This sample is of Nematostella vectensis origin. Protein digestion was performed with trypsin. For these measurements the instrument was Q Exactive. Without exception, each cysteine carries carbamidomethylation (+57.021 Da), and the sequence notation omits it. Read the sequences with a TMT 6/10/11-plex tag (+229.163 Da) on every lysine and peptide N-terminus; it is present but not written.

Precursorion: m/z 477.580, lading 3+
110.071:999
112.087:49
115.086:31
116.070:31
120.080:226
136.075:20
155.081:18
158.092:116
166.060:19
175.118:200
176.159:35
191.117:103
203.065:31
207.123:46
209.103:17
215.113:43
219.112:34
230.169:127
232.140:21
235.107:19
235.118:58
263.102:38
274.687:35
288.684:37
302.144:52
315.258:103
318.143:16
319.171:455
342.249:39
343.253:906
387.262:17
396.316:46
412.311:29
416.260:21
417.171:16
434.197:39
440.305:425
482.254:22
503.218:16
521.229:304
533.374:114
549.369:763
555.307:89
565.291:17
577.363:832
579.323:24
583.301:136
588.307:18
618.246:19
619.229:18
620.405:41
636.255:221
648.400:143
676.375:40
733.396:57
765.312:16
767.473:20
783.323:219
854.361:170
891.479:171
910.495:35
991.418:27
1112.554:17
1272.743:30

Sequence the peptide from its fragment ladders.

Precursor m/z 477.580, charge 3+, neutral mass 1429.718 Da.

Take water plus a proton (19.018) as the start and read the y series from the C-terminus:
y1 175.118: +156.100 = R
y2 232.140: +57.022 = G
y3 319.171: +87.031 = S
y4 434.197: +115.026 = D
y5 521.229: +87.032 = S
y6 636.255: +115.026 = D
y7 783.323: +147.068 = F
y8 854.361: +71.038 = A
y9 991.418: +137.057 = H
Whole peptide (MH+) minus the last y ion: 439.31 = perhaps L/I + P, after taking off the terminal +229.16 (order unknown)

b-ion series, N-terminus onward, starting at 1.007 (a proton):
b1 343.253: +342.246 = L/I with the terminal +229.16
b2 440.305: +97.052 = P
b3 577.363: +137.058 = H
b4 648.400: +71.037 = A
b6 910.495: +262.095 = perhaps D + F, or M + M (order unknown)
b8 1112.554: +202.059 = perhaps A + M, or D + S (order unknown)
From the last b ion up to MH+ less water: 300.16 = residues not identified by this step

The matching peptide is IPHAFDSDSGR; 1429.715 Da is its calculated mass. The steps do not tell L from I, so the letters chosen there are not shown by the ladders.

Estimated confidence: 0.99
Marked peaks: 110.071 -> Imm-H, 112.087 -> Imm-R-NH3, 120.080 -> Imm-F, 158.092 -> y1-NH3, 175.118 -> y1, 191.117 -> int. AF-CO, 203.065 -> int. DS, 207.123 -> int. PH-CO, 209.103 -> int. HA, 215.113 -> y2-NH3, 219.112 -> int. AF, 230.169 -> cleaved tag, 232.140 -> y2, 235.107 -> int. FD-CO, 235.118 -> int. PH, 263.102 -> int. FD, 302.144 -> y3-NH3, 315.258 -> a1, 319.171 -> y3, 343.253 -> b1, 412.311 -> a2, 417.171 -> y4-NH3, 434.197 -> y4, 440.305 -> b2, 503.218 -> y5-H2O, 521.229 -> y5, 549.369 -> a3, 577.363 -> b3, 618.246 -> y6-H2O, 619.229 -> y6-NH3, 620.405 -> a4, 636.255 -> y6, 648.400 -> b4, 765.312 -> y7-H2O, 783.323 -> y7, 854.361 -> y8, 910.495 -> b6, 991.418 -> y9, 1112.554 -> b8